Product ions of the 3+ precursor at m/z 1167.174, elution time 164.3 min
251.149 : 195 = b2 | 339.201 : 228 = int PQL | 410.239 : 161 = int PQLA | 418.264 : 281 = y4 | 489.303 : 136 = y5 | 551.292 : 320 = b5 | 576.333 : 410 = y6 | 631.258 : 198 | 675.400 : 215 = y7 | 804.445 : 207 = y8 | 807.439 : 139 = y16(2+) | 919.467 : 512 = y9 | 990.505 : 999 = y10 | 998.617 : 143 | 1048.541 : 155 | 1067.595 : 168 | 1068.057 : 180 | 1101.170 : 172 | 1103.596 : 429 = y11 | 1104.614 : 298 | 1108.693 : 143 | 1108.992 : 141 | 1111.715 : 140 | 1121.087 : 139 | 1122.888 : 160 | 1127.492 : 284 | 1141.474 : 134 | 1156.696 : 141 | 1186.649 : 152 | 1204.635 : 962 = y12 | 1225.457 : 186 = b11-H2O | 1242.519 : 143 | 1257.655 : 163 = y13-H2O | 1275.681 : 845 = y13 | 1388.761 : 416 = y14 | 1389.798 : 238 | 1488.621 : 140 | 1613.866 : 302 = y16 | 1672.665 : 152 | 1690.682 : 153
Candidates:
#1 HLSNVS(ph)S(ph)TGSIDM(ox)VDS(ph)PQLATLADEVSASLAK [speculative, 10%]
#2 HLSNVS(ph)S(ph)TGS(ph)IDM(ox)VDSPQLATLADEVSASLAK [speculative, 5%]
#3 HLS(ph)NVSS(ph)TGSIDM(ox)VDS(ph)PQLATLADEVSASLAK [speculative, 5%]
#4 HLSNVSS(ph)TGS(ph)IDM(ox)VDS(ph)PQLATLADEVSASLAK [speculative, 5%]
Neutral mass: 3498.500 Da

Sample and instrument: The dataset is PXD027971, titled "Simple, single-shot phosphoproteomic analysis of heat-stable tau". The study covers Macaca mulatta and Rattus norvegicus. Sample details: material: dorsolateral prefrontal cortex; time: 25.3 years of age; age group: aged; extract: heat-stable fraction, TiO2 phosphopeptide enrichment. Enzymatic digestion was performed using trypsin. Instrument for these spectra: Q Exactive.